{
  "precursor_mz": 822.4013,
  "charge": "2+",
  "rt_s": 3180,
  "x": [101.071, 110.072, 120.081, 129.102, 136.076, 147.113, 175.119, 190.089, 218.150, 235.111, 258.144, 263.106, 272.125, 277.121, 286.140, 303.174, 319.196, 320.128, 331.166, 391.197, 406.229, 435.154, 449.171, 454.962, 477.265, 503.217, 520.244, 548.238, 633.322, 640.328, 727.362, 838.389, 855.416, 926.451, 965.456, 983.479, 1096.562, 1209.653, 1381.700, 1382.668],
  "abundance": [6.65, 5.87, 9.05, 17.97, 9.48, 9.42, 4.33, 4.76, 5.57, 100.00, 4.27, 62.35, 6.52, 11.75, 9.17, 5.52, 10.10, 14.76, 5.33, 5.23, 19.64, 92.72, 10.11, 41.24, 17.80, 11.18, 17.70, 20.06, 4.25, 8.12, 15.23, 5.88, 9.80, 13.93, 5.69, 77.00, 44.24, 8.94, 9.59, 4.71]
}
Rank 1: M(diox)VGDIIGAQSYASTAK
ID confidence: 85%
PTMs: dioxidation on M1
Chemical formula: C69H114N18O26S
Share of listed intensity explained: 82%
Backbone bonds with an ion: 14 of 15
Taxon: Sus scrofa
Fragment annotation: 235.11: a2; 435.15: b4; 983.48: y10; 263.11: b2; 1096.56: y11; 548.24: b5; 406.23: y4; 129.10: y1-H2O; 477.27: y5; 520.24: a5; 727.36: y7; 320.13: b3; 926.45: y9; 319.20: y3; 855.42: y8; 1381.70: y14; 136.08: immonium Y; 147.11: y1; 286.14: GDI internal; 1209.65: y12; 640.33: y6; 101.07: immonium Q; 272.13: VGD internal; 838.39: y8-NH3; 218.15: y2

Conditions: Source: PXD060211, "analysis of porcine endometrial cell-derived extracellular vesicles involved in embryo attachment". Sample origin: Sus scrofa domesticus. The sample: strain: primary endometrial cells; material: extracellular vesicles from cell culture medium; medium: DMEM without fetal bovine serum. Proteolysis was carried out with trypsin. Instrument = Q Exactive.